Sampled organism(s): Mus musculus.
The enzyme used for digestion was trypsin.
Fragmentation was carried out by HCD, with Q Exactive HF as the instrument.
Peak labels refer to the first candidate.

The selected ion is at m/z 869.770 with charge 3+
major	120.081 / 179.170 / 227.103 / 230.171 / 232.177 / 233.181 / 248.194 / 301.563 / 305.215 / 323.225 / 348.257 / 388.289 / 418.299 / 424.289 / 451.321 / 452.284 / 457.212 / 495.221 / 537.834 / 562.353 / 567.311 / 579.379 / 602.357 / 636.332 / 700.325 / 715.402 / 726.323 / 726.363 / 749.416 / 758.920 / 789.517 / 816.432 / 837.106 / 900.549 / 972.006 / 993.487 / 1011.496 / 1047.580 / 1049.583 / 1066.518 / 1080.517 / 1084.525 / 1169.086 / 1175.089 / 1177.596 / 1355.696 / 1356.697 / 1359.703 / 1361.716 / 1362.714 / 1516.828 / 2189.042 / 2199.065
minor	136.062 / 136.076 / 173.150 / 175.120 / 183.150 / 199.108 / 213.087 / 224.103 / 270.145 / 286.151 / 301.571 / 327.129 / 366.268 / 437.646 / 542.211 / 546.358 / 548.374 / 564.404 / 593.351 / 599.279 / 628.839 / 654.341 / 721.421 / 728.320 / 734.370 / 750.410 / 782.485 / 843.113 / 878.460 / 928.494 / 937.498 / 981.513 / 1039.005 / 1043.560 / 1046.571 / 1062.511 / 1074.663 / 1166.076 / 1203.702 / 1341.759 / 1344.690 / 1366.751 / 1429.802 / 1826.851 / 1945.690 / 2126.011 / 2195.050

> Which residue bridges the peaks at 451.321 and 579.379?
Taking the difference yields 128.058, in agreement with glutamine (Q), residue mass 128.059.

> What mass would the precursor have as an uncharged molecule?
By the relation M = (m/z − 1.00728) × 3, M is 2606.288 Da.

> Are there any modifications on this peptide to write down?
Yes, the peptide bears a TMTpro tag on the N-terminus, phosphorylation on S3 and a TMTpro tag on K16.

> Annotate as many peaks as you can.
m/z 451.321: y1 +K[+304.2071]
m/z 579.379: y2 +Q
m/z 789.517: y4 +PL
m/z 1074.663: y6 +RE
m/z 537.834: y6++
m/z 1203.702: y7 +E
m/z 602.357: y7++
m/z 1429.802: y9 +PE
m/z 715.402: y9++
m/z 1516.828: y10 +S
m/z 758.920: y10++
m/z 816.432: y11++ +D
m/z 937.498: y13++ +LE
m/z 452.284: b1 +[+304.2071]-F
m/z 567.311: b2 +D
m/z 562.353: y2-NH3
m/z 900.549: y5-H2O
m/z 593.351: y7-H2O++
m/z 750.410: y10-NH3++
m/z 928.494: y13-H2O++
m/z 972.006: y14-H3PO4++
m/z 636.332: b3-H3PO4
m/z 749.416: b4-H3PO4
m/z 878.460: b5-H3PO4
m/z 993.487: b6-H3PO4
m/z 1080.517: b7-H3PO4
m/z 424.289: a1
m/z 837.106: p-H3PO4+++
m/z 199.108: internal-PE-CO
m/z 227.103: internal-PE
m/z 286.151: internal-ER
m/z 120.081: immonium F
m/z 305.215: whole tag

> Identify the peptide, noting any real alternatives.
1. [+304.2071]-FDS[+79.9663]LEDSPEEREPLQK[+304.2071]: 99%

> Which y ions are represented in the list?
y1, y2, y4, y6, y7, y9, y10, y11 and y13.

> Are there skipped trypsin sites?
1 found, after R11.

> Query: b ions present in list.
b1 and b2.

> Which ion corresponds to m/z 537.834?
m/z: 537.834 | Ion: y6++ | Description: the last 6 residues (REPLQK), charge 2+